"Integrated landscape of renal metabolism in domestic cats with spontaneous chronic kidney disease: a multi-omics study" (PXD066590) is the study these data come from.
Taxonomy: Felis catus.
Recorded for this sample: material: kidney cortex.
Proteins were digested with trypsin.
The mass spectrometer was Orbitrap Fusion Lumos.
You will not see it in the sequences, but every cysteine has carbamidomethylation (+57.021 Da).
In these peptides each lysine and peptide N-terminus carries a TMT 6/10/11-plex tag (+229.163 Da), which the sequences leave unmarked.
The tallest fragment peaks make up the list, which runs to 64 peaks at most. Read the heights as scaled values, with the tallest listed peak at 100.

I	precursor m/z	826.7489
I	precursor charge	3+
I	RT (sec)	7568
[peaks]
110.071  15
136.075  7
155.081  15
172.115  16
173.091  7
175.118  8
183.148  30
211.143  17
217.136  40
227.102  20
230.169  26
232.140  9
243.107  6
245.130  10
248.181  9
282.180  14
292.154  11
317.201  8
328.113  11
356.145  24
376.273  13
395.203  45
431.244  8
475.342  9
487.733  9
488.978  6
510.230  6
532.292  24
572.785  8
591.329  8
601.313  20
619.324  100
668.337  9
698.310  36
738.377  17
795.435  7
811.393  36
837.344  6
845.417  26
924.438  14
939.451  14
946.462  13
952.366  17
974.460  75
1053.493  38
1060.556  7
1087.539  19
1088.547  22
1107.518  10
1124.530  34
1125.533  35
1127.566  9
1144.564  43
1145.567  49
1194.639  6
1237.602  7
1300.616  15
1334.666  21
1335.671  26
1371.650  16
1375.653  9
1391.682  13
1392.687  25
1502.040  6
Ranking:
#1 SNTSPEELGPLANQLTSDYGR | 99%
Modified residues: only the fixed ones | Theoretical neutral mass: 2477.2237 Da | Precursor error: +0.5 ppm | Matched intensity: 72% | Bonds covered: 17 of 20 | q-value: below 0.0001 | Taxon: Felis catus | Observed mass: 2477.225 Da | Order taken from the database: P5-E6, P10-L11, T16-S17
Assignments: 136.075: imm Y | 155.081: int. GP | 175.118: y1 | 183.148: int. PL-CO | 211.143: int. PL | 227.102: int. PE | 230.169: intact tag | 232.140: y2 | 243.107: int. NQ | 282.180: int. PLA | 317.201: b1 | 356.145: int. PEE | 395.203: y3 | 431.244: b2 | 510.230: y4 | 532.292: b3 | 591.329: a4 | 601.313: b4-H2O | 619.324: b4 | 698.310: y6 | 811.393: y7 | 845.417: b6 | 939.451: y8 | 946.462: a7 | 974.460: b7 | 1053.493: y9 | 1087.539: b8 | 1088.547: b8 M+1 | 1124.530: y10 | 1125.533: y10 M+1 | 1144.564: b9 | 1145.567: b9 M+1 | 1334.666: y12 | 1335.671: y12 M+1 | 1391.682: y13